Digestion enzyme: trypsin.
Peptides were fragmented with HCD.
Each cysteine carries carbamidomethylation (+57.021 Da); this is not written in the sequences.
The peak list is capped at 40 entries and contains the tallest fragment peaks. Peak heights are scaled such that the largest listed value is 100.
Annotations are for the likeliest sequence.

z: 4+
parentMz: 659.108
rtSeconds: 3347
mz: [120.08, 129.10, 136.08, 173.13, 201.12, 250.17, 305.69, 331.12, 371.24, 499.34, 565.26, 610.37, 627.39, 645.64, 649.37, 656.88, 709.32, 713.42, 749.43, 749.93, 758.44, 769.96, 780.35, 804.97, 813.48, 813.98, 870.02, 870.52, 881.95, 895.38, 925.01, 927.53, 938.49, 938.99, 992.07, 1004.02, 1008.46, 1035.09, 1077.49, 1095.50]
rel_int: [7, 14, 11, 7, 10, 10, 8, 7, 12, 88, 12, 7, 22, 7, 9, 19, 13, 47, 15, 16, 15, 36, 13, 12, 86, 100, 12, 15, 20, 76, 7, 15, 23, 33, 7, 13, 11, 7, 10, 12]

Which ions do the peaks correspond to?
813.98 is y14++ 13C, 499.34 is y4+, 813.48 is y14++, 895.38 is b9+, 713.42 is y12++, 769.96 is y13++, 938.99 is b18++ 13C, 938.49 is b18++, 627.39 is y5+, 881.95 is b17++, 656.88 is y11++, 927.53 is y16++, 870.52 is y15++ 13C, 758.44 is y6+, 129.10 is y1-H2O+, 709.32 is b7+, 1004.02 is b19++, 780.35 is b8+, 804.97 is y14-NH3++, 565.26 is b5+, 870.02 is y15++, 1095.50 is b11+, 1008.46 is b10+, 136.08 is imm Y, 1077.49 is b11-H2O+, 201.12 is int. IS, 250.17 is y4++, 305.69 is y5-NH3++, 331.12 is int. SGAD, 173.13 is int. IS-CO, 1035.09 is y19++, 610.37 is y5-NH3+

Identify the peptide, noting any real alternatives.
KTDGYSGADISIIVRDALMQPVRK
Assignment confidence: secure
Not ruled out: none found

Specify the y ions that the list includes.
y4, y5, y6, y11, y12, y13, y14, y15, y16 and y19.

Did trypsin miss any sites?
Yes, 3; the enzyme did not cut after K1, R15 and R23.